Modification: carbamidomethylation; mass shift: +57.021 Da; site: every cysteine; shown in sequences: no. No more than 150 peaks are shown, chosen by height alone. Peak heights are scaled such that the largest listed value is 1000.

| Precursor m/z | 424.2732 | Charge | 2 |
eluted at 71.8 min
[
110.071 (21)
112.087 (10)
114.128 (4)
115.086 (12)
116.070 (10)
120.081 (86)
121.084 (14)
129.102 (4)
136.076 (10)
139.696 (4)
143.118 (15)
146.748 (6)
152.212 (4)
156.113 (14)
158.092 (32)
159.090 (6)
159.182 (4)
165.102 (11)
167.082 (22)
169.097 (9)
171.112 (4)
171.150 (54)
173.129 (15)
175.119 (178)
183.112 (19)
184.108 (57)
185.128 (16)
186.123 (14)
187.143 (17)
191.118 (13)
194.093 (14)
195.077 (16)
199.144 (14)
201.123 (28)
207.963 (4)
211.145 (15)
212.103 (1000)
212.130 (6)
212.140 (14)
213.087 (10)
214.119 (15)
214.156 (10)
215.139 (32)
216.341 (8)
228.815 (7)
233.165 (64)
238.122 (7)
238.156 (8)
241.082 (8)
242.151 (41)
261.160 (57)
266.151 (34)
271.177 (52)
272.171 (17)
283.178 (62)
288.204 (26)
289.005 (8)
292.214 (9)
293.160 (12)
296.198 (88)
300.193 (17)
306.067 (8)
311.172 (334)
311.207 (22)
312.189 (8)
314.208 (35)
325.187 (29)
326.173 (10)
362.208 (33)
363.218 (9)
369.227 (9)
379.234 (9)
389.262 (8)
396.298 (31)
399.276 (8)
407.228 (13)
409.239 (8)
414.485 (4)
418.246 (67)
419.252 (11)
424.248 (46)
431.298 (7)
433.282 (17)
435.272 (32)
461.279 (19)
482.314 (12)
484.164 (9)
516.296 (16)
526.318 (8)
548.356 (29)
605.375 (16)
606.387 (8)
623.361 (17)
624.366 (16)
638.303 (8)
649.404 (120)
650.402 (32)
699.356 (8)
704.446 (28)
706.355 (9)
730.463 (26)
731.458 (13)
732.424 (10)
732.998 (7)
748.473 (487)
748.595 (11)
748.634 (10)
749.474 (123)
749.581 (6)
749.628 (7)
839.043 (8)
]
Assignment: (me2)-AVTIFIR
Reliability: fairly confident
Modifications: dimethylation on the N-terminus; Monoisotopic mass: 846.5327 Da; Explained intensity: 38%; Bonds covered: 6 of 6; Taxon: Mus musculus; Neutral mass: 846.532 Da; Stretches of unproven order: none
Annotation: [(748.473, "y6"), (175.119, "y1"), (749.474, "y6 iso1"), (649.404, "y5"), (296.198, "internal VTI-H2O"), (120.081, "imm(F)"), (418.246, "y3-NH3"), (171.150, "a2"), (271.177, "y2-NH3"), (314.208, "internal VTI"), (362.208, "internal TIF"), (435.272, "y3"), (650.402, "y5 iso1"), (158.092, "y1-NH3"), (548.356, "y4"), (288.204, "y2"), (730.463, "y6-H2O"), (461.279, "internal VTIF"), (300.193, "b3"), (199.144, "b2"), (121.084, "imm(F) iso1"), (419.252, "y3-NH3 iso1"), (112.087, "imm(R-NH3)")]

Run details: Sample species: Mus musculus. The sample: strain: C57BL/6; material: primary cortical neurons (embryonic, 7 days in vitro); medium: neurobasal medium with B27; extract: N-terminal peptide enrichment (TAILS); fraction: fraction 2. Proteins were digested with trypsin. The fragmentation method was HCD, and the measurements were made on LTQ Orbitrap.